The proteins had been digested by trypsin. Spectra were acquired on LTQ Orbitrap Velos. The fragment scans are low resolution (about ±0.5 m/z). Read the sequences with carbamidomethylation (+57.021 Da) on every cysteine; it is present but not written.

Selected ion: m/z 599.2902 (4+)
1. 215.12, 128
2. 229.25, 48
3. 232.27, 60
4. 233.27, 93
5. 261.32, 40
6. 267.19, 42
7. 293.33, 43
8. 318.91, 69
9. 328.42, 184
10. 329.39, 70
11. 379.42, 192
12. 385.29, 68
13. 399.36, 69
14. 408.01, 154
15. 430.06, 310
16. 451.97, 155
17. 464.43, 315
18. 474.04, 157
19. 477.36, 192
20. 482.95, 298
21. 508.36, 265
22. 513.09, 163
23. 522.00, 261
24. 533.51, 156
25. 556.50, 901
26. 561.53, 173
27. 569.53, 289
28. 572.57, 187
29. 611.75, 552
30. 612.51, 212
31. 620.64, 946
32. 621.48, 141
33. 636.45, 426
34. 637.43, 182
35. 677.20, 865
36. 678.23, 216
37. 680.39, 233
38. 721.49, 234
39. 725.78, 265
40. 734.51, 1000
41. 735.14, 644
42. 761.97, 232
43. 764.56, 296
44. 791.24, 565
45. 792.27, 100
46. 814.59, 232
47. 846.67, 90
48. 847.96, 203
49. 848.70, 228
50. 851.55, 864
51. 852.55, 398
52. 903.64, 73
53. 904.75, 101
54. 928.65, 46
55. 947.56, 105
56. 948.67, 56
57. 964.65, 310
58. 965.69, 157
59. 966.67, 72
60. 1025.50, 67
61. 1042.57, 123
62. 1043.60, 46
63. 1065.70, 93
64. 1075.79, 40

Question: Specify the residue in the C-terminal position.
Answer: Arginine, i.e. R.

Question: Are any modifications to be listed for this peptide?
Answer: Modified: yes (oxidation on M3).

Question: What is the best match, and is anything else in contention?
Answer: NHM(+15.99)TSLNLDLQSQNIYHHGR
Estimated probability: 98%

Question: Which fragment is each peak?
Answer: 232.27: y2, 556.50: y9++, 620.64: y10++, 677.20: y11++, 734.51: y12++, 791.24: y13++, 847.96: y14++, 904.75: y15++, 464.43: b8++, 1042.57: b9, 215.12: y2-NH3, 1025.50: b9-NH3, 408.01: b7++ or y10-H2O+++, 1043.60: b9 iso1

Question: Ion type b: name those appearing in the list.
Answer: b8 and b9.

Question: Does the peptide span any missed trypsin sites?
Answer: No missed sites.